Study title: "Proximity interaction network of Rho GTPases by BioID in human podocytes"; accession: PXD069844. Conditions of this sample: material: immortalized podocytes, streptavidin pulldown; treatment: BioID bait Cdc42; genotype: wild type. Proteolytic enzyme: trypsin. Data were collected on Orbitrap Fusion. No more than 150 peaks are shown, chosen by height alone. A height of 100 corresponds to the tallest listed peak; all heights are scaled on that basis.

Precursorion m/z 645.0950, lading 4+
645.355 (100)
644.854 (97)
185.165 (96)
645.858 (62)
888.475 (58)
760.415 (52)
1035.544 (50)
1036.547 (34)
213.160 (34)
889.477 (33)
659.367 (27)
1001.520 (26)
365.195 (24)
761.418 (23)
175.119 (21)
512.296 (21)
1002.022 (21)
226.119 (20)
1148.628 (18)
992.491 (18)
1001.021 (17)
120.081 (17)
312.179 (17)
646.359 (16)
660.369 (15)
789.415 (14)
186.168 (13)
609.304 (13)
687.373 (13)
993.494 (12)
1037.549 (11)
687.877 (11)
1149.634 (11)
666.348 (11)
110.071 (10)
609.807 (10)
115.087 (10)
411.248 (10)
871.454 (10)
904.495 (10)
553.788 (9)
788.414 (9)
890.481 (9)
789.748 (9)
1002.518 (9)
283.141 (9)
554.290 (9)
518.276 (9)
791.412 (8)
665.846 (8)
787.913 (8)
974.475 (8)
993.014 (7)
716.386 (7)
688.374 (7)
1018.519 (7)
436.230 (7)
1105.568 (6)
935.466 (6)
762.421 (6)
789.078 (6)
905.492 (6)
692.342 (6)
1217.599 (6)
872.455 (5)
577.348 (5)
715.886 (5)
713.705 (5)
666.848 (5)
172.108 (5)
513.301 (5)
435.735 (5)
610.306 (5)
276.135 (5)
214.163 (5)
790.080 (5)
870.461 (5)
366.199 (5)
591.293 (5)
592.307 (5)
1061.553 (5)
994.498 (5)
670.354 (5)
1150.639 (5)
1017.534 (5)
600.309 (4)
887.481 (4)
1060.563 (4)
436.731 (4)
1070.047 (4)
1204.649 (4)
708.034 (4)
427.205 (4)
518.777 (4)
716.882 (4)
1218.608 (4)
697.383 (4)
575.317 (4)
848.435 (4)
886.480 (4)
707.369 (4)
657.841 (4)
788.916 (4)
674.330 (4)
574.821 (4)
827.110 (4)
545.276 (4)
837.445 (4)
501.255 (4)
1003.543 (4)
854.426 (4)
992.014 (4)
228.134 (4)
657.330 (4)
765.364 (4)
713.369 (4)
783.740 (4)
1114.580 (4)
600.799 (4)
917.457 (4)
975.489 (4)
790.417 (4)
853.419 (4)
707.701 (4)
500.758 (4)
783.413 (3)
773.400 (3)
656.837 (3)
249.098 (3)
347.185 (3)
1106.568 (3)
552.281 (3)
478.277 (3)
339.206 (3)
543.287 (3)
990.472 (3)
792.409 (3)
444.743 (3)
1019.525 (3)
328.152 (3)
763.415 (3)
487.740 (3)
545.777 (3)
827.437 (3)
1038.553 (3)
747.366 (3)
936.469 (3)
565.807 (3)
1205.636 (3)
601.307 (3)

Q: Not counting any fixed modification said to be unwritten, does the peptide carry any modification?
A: None to report.

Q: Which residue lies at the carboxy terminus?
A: Arginine, written R.

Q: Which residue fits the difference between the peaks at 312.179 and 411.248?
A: Gap: 99.069 | Match: valine (V) | Residue mass: 99.068

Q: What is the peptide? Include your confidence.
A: VIVQHPETVGSGPQLFQTFTVHR, probability 0.99

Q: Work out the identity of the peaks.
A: 175.119 [y1]; 312.179 [y2]; 411.248 [y3]; 512.296 [y4]; 659.367 [y5]; 760.415 [y6]; 888.475 [y7]; 444.743 [y7++]; 1035.544 [y8]; 518.276 [y8++]; 1148.628 [y9]; 574.821 [y9++]; 687.373 [y11++]; 715.886 [y12++]; 787.913 [y14++]; 837.445 [y15++]; 1001.021 [y18++]; 713.369 [y19+++]; 789.078 [y21+++]; 213.160 [b2]; 577.348 [b5]; 904.495 [b8]; 1204.649 [b12]; 870.461 [y7-H2O]; 871.454 [y7-NH3]; 435.735 [y7-H2O++]; 436.230 [y7-NH3++]; 1017.534 [y8-H2O]; 1018.519 [y8-NH3]; 707.369 [y12-NH3++]; 992.014 [y18-H2O++]; 886.480 [b8-H2O]; 185.165 [a2]; 226.119 [internal-PQ]; 228.134 [internal-VQ]; 276.135 [internal-FQ]; 283.141 [internal-GPQ]; 328.152 [internal-PET]; 339.206 [internal-PQL]; 365.195 [internal-VQH]; 478.277 [internal-IVQH]; 110.071 [imm H]; 120.081 [imm F]; 186.168 [a2 iso1]; 214.163 [b2 iso1]; 366.199 [internal-VQH iso1]; 436.731 [y7-NH3++ iso1]; 513.301 [y4 iso1]; 518.777 [y8++ iso1]; 575.317 [y9++ iso1]; 660.369 [y5 iso1]; 687.877 [y11++ iso1]; 688.374 [y11++ iso2]; 713.705 [y19+++ iso1]; 716.386 [y12++ iso1]; 716.882 [y12++ iso2]; 761.418 [y6 iso1]; 762.421 [y6 iso2]; 788.414 [y14++ iso1]; 788.916 [y14++ iso2]; 789.415 [y21+++ iso1]; 789.748 [y21+++ iso2]; 790.080 [y21+++ iso3]; 872.455 [y7-NH3 iso1]; 887.481 [b8-H2O iso1]; 889.477 [y7 iso1]; 890.481 [y7 iso2]; 905.492 [b8 iso1]; 1001.520 [y18++ iso1]; 1002.022 [y18++ iso2]; 1002.518 [y18++ iso3]; 1019.525 [y8-NH3 iso1]; 1036.547 [y8 iso1]; 1037.549 [y8 iso2]; 1038.553 [y8 iso3]; 1149.634 [y9 iso1]; 1150.639 [y9 iso2]

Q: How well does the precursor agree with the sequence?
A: Using the theoretical m/z of 645.0948, one obtains an error of +0.4 ppm.